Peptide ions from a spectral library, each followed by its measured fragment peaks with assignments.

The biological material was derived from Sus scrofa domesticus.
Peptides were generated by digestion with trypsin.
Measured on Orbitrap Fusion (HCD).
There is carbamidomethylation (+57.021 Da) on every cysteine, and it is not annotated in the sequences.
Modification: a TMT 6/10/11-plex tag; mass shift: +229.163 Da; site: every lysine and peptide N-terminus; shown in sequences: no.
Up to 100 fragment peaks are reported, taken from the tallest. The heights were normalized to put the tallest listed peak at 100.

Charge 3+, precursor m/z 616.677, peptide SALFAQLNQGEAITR
101.071 8 imm. Q
102.055 3 imm. E
110.071 9
120.081 42 imm. F
136.076 4
158.092 5 y1-NH3
166.086 5
173.495 14
175.119 26 y1
176.160 3
183.112 3
187.071 3 int(GE)
188.159 4
197.128 5
200.103 8 int(AQ)
213.087 3
225.123 2
226.082 3
228.134 3 int(LN)
230.170 52 cleaved tag
243.109 5 int(NQ)
248.180 15
258.108 6 int(GEA)
259.140 11 y2-NH3
263.085 13
268.165 4
276.167 14 y2
288.203 28
309.090 6
315.259 10
317.202 7 b1
324.699 4
329.238 3
338.183 3
343.254 19
360.218 7
360.245 7 a2
365.239 9
376.276 32
378.703 5 y7-H2O++
388.239 29 b2
389.248 8 y3
402.255 4
428.307 3
442.247 4
446.758 6
447.312 3
456.338 5
460.288 21 y4
468.208 3
470.758 6
473.328 14 a3
490.322 16
500.320 3
501.323 79 b3
505.319 4
513.361 3
527.300 3
527.376 4
576.333 3
579.295 3
589.330 8 y5
594.684 3
605.314 6
620.396 11 a4
631.831 3
646.351 41 y6
648.391 100 b4
680.358 7
691.432 4 a5
692.382 3
719.428 44 b5
727.456 6
732.410 3
736.454 10
756.398 4 y7-H2O
757.385 9 y7-NH3
774.410 17 y7
781.418 4
814.401 3
819.493 7 a6
847.486 37 b6
853.414 6
854.403 4
871.426 13 y8-NH3
888.452 36 y8
899.420 6
960.572 3 b7
975.465 3
984.509 7 y9-NH3
1001.536 13 y9
1072.513 7
1073.616 4
1074.614 7 b8
1075.621 7 b8 isotope
1077.633 4
1078.656 3
1095.539 3
1112.569 3 y10-NH3
1262.657 3
Chance of being right: 0.99

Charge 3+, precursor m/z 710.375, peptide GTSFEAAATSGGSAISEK
102.055 4 imm. E
120.081 7 imm. F
143.081 3 int(AA)
145.061 3 int(SG)
155.081 2 int(AT-H2O)
157.133 3
171.076 8 int(TS-H2O)
173.092 4 int(AT)
173.488 5
173.498 5
184.071 4 int(SGG-H2O)
189.087 2 int(TS)
198.087 2
202.082 3 int(SGG)
226.118 6
228.098 3
230.170 25 cleaved tag
242.113 2
248.181 2
255.109 3
271.104 3
277.118 3 int(FE)
285.119 2
299.135 2
302.668 3
311.674 3
313.207 2
342.141 4
354.140 2
358.265 4 y1-H2O
376.195 23
376.276 41 y1
377.203 4
388.239 3 b2
402.708 3
411.713 46
425.178 3
438.226 3
443.189 3
447.232 29
457.261 4 b3-H2O
475.271 13 b3
482.751 10
487.307 4 y2-H2O
505.318 25 y2
524.269 7
533.275 7
553.787 5
558.781 3
567.785 6
574.340 3 y3-H2O
587.291 3
587.792 3
591.347 3
592.350 97 y3
596.296 3
604.328 2 b4-H2O
612.393 2
622.340 24 b4
624.806 3
633.376 3
650.312 2
658.404 2
678.925 9
679.426 100
687.424 2 y4-H2O
703.912 2
704.431 2
705.434 46 y4
723.386 7 a5
725.476 2
746.460 4
750.380 3
751.382 67 b5
776.471 17 y5
794.424 4 a6
804.409 2 b6-H2O
821.417 3
822.419 63 b6
863.503 9 y6
865.463 5 a7
892.452 2
893.456 51 b7
920.523 11 y7
936.497 3 a8
946.577 4
959.534 2 y8-H2O
964.493 33 b8
977.545 17 y8
1021.517 2
1045.643 3
1046.568 3 y9-H2O
1047.538 4 b9-H2O
1064.576 10 y9
1065.555 10
1128.682 2
1165.623 3 y10
1199.716 3
1200.717 6
1202.727 4
Chance of being right: 0.99